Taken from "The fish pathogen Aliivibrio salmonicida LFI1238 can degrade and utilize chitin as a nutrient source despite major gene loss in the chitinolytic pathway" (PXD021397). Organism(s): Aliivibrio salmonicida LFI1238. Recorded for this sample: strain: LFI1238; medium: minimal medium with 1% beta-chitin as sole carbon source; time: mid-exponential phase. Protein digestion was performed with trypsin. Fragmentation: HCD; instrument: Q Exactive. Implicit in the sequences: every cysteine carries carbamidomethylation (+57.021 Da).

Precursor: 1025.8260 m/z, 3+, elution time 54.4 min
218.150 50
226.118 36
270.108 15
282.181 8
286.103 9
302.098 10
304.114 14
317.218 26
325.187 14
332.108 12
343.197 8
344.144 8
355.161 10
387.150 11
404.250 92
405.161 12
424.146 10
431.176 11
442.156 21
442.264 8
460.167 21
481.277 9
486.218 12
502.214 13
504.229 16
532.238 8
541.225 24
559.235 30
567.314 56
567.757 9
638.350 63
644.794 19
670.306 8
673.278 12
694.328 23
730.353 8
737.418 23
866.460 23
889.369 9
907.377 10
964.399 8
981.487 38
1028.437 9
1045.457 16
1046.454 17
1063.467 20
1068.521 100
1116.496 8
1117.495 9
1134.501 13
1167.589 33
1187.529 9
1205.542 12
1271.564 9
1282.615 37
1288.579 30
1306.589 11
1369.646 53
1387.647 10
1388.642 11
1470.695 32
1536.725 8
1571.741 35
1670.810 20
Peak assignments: 218.150 y2 +AK; 317.218 y3 +V; 404.250 y4 +S; 567.314 y5 +Y; 638.350 y6 +A; 737.418 y7 +V; 866.460 y8 +E; 981.487 y9 +D; 1068.521 y10 +S; 1167.589 y11 +V; 1282.615 y12 +D; 1369.646 y13 +S; 1470.695 y14 +T; 1571.741 y15 +T; 1670.810 y16 +V; 460.167 b5; 559.235 b6 +V; 673.278 b7 +N; 907.377 b9 +SF; 964.399 b10 +G; 1063.467 b11 +V; 1134.501 b12 +A; 1205.542 b13 +A; 1306.589 b14 +T; 270.108 b3-18; 442.156 b5-18; 541.225 b6-18; 889.369 b9-18; 1045.457 b11-18; 1116.496 b12-18; 1187.529 b13-18; 1288.579 b14-18; 1387.647 b15-18; 1388.642 b15-17; 286.103 int(TSD-18); 302.098 int(EGD); 304.114 int(TSD); 332.108 int(SDE); 343.197 int(VAAT); 344.144 int(DEV); 405.161 int(TTSD); 431.176 int(VSDE); 1046.454 b11-18 13C; 1117.495 b12-18 13C
Proposed peptide: GTEGDVNSFGVAATVVTTSDVSDEVAYSVAK [99%]
Formula: C131H207N33O52
Backbone bonds with an ion: 24 of 30
Organism: Aliivibrio salmonicida
Neutral mass: 3074.456 Da